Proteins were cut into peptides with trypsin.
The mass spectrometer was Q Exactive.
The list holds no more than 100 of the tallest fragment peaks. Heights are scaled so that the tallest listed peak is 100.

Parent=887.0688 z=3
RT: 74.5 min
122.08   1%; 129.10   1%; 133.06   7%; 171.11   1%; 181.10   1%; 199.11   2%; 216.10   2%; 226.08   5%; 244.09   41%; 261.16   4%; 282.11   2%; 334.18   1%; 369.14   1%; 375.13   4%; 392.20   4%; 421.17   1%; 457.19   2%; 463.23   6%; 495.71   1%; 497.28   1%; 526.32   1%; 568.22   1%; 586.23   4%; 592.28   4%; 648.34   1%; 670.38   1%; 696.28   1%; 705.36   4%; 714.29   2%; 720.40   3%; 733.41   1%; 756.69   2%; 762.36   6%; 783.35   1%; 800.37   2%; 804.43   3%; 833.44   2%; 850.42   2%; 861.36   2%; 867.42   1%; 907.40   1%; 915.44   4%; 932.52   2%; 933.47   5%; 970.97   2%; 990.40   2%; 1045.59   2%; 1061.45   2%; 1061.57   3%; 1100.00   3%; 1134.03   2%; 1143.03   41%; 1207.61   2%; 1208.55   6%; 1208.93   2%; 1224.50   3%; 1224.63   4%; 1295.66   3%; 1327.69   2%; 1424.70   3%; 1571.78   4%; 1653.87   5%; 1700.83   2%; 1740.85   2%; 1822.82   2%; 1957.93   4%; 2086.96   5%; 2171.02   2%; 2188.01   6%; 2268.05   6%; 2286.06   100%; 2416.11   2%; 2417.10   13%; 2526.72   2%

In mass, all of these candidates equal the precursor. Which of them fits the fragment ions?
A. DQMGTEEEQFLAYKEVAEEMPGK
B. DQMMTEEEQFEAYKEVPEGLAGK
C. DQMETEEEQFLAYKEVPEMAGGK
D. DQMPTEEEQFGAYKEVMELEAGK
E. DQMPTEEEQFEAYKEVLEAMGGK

E

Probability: 0.99
Ions assigned:
  244.09 b2
  1143.03 y20^2+
  463.23 y5
  762.36 y20^3+
  2188.01 y19
  1208.55 y21^2+
  2086.96 y18
  933.47 y9
  226.08 b2-H2O
  592.28 y6
  261.16 y3
  1224.63 y11
  705.36 y7
  1957.93 y17
  586.23 internal-PTEEE
  375.13 b3
  392.20 y4
  1571.78 y14
  804.43 y8
  1424.70 y13
  1061.57 y10
  1295.66 y12
  1134.03 y20-H2O^2+
  199.11 internal-PT
  457.19 internal-PTEE
  2416.11 y21
  714.29 internal-PTEEEQ
  216.10 a2
  850.42 y15^2+
  1207.61 y11-NH3
  648.34 y12^2+
  129.10 y1-H2O
  171.11 internal-PT-CO
  181.10 internal-PT-H2O